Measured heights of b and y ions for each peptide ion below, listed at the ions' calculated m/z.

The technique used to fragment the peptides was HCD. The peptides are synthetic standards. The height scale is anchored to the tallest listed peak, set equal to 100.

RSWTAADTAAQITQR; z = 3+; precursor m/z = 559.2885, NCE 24
[175.1190,13] y1+
[259.1583,2] y4++
[301.6559,1] b5++
[303.1775,17] y2+
[323.1876,12] y5++
[337.1745,9] b6++
[358.7061,18] y6++
[394.2247,6] y7++
[394.6879,7] b7++
[404.2252,89] y3+
[430.2197,3] b3+
[444.7485,7] y8++
[445.2118,49] b8++
[480.7303,34] b9++
[502.2620,2] y9++
[516.2489,32] b10++
[517.3093,84] y4+
[531.2674,11] b4+
[580.2782,14] b11++
[602.3045,33] b5+
[636.8202,7] b12++
[645.3679,88] y5+
[673.3416,27] b6+
[687.3441,4] b13++
[716.4050,100] y6+
[787.4421,25] y7+
[788.3686,38] b7+
[888.4897,6] y8+
[889.4163,29] b8+
[960.4534,34] b9+
[1003.5167,7] y9+
[1031.4905,17] b10+
[1159.5491,14] b11+

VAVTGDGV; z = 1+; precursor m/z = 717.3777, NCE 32
[118.0863,3] y1+
[171.1128,73] b2+
[175.1077,12] y2+
[270.1812,50] b3+
[290.1347,29] y3+
[347.1561,21] y4+
[371.2289,35] b4+
[428.2504,9] b5+
[448.2038,100] y5+
[543.2773,12] b6+
[547.2722,25] y6+
[600.2988,20] b7+
[618.3093,38] y7+

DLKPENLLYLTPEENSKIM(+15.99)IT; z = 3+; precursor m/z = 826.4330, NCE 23
[120.0655,6] y1+
[233.1496,19] y2+
[357.2133,3] b3+
[380.1850,6] y3+
[462.2635,10] b8++
[543.7951,32] b9++
[589.2921,100] y10++
[600.3372,35] b10++
[639.8159,26] y11++
[650.8610,58] b11++
[696.3580,3] y12++
[708.3961,3] y6+
[810.4356,6] b7+
[822.4390,6] y7+
[923.5197,19] b8+
[951.4816,3] y8+
[1049.5570,13] b18++
[1080.5242,3] y9+
[1086.5830,19] b9+
[1123.0747,32] b19++
[1177.5769,61] y10+
[1179.6167,10] b20++
[1199.6670,13] b10+
[1278.6246,10] y11+
[1300.7147,23] b11+

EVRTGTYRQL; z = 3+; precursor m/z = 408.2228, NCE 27
[132.1019,24] y1+
[290.1661,5] y4++
[416.2616,49] y3+
[482.2540,6] b8++
[497.7751,26] y8++
[543.2885,8] b5+
[546.2833,11] b9++
[547.3093,17] y9++
[579.3250,100] y4+
[644.3362,5] b6+
[680.3726,16] y5+
[737.3940,5] y6+

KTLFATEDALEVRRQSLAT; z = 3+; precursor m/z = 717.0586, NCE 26
[120.0655,11] y1+
[230.1499,13] b2+
[343.2340,4] b3+
[465.7776,15] y8++
[490.3024,4] b4+
[561.3395,4] b5+
[622.3595,32] y11++
[679.8730,9] y12++
[744.3943,6] y13++
[794.9181,26] y14++
[830.4366,47] y15++
[903.9709,72] y16++
[906.4567,9] b8+
[960.5129,81] y17++
[980.0366,2] b17++
[1011.0367,100] y18++

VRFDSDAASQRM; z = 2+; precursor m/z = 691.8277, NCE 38
[150.0583,8] y1+
[256.1768,27] b2+
[306.1594,9] y2+
[360.6692,3] b6++
[396.1878,5] b7++
[403.2452,3] b3+
[431.7063,3] b8++
[434.2180,8] y3+
[475.2223,3] b9++
[518.2722,67] b4+
[521.2501,12] y4+
[592.2872,12] y5+
[605.3042,6] b5+
[617.3022,27] b11++
[642.2935,9] y11++
[663.3243,100] y6+
[720.3311,98] b6+
[778.3512,11] y7+
[791.3682,33] b7+
[862.4053,34] b8+
[865.3832,55] y8+
[949.4374,16] b9+
[980.4102,25] y9+
[1077.4960,9] b10+
[1127.4786,47] y10+

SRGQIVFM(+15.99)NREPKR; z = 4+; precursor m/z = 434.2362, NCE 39
[175.1190,41] y1+
[200.6370,3] y3++
[215.1139,3] b4++
[244.1404,7] b2+
[301.1619,11] b3+
[303.2139,3] y2+
[343.2088,2] y5++
[400.2667,18] y3+
[429.2205,100] b4+
[473.7480,7] y7++
[529.3093,7] y4+
[542.3045,37] b5+
[547.2822,28] y8++
[596.8164,8] y9++
[603.3140,1] b10++
[641.3729,3] b6+

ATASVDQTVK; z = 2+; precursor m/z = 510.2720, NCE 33
[147.1128,13] y1+
[173.0921,50] b2+
[246.1812,7] y2+
[331.1612,3] b4+
[345.1951,3] y6++
[347.2289,16] y3+
[388.7111,2] y7++
[475.2875,18] y4+
[590.3144,58] y5+
[689.3828,37] y6+
[776.4149,98] y7+
[847.4520,100] y8+
[948.4996,6] y9+

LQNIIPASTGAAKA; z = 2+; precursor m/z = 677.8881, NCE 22
[218.1499,2] y2+
[242.1499,34] b2+
[356.1928,18] b3+
[417.2456,1] y5+
[469.2769,43] b4+
[582.3610,38] b5+
[605.3253,2] y7+
[621.3461,5] y13++
[676.3624,1] y8+
[773.4152,100] y9+
[886.4993,39] y10+
[999.5833,8] y11+
[1113.6262,32] y12+
[1137.6262,2] b12+

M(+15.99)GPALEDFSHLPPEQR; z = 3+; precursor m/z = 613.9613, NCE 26
[175.1190,7] y1+
[205.0641,22] b2+
[303.1775,8] y2+
[313.6665,10] y5++
[373.1540,4] b4+
[486.2381,9] b5+
[529.2729,10] y4+
[551.2371,24] b10++
[555.7881,4] y9++
[607.7792,14] b11++
[613.3016,10] y10++
[626.3256,100] y5+
[677.8229,39] y11++
[730.3076,3] b7+
[734.3650,31] y12++
[739.4097,16] y6+
[769.8835,16] y13++
[818.4099,45] y14++
[846.9207,20] y15++
[1214.5510,3] b11+

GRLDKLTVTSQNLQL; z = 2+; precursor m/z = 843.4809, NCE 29
[132.1019,2] y1+
[260.1605,47] y2+
[373.2445,10] y3+
[442.2408,36] b4+
[487.2875,7] y4+
[570.3358,20] b5+
[600.3408,14] b11++
[615.3461,7] y5+
[657.3622,86] b12++
[683.4199,34] b6+
[702.3781,7] y6+
[713.9042,100] b13++
[777.9335,93] b14++
[784.4676,32] b7+
[803.4258,11] y7+
[883.5359,65] b8+
[984.5837,30] b9+
[1003.5419,5] y9+
[1071.6157,13] b10+
[1199.6743,30] b11+
[1244.7208,5] y11+
[1313.7172,35] b12+
[1426.8013,52] b13+

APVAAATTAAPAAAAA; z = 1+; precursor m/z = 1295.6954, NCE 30
[169.0972,18] b2+
[268.1656,42] b3+
[339.2027,88] b4+
[410.2398,100] b5+
[471.2562,67] y6+
[481.2769,63] b6+
[542.2933,27] y7+
[582.3246,36] b7+
[683.3723,39] b8+
[754.4094,74] b9+
[825.4465,66] b10+